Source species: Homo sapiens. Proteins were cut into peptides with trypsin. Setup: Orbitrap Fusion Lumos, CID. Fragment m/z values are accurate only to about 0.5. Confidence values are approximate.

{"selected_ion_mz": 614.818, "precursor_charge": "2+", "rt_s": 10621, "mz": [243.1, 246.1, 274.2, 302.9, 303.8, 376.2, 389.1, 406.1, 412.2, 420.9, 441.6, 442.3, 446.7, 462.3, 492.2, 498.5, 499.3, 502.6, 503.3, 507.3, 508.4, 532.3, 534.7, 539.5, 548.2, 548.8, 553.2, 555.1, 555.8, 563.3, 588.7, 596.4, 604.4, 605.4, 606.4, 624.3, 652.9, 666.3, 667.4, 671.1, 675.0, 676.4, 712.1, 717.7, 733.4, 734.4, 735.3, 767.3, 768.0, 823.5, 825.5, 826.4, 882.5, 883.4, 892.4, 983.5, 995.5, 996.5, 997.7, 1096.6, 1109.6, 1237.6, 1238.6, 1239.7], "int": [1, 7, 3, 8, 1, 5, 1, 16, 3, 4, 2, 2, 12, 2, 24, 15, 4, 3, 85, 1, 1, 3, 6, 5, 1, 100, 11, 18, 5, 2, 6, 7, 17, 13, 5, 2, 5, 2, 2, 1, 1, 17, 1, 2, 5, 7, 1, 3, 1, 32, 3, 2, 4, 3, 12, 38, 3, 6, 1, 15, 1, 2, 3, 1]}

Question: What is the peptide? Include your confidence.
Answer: (tmt)-MTTLFC(cam)IN
Chance of being right: 99%

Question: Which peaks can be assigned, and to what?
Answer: 246.1 = y2; 406.1 = y3; 553.2 = y4; 767.3 = y6; 462.3 = b2; 676.4 = b4; 823.5 = b5; 983.5 = b6; 1096.6 = b7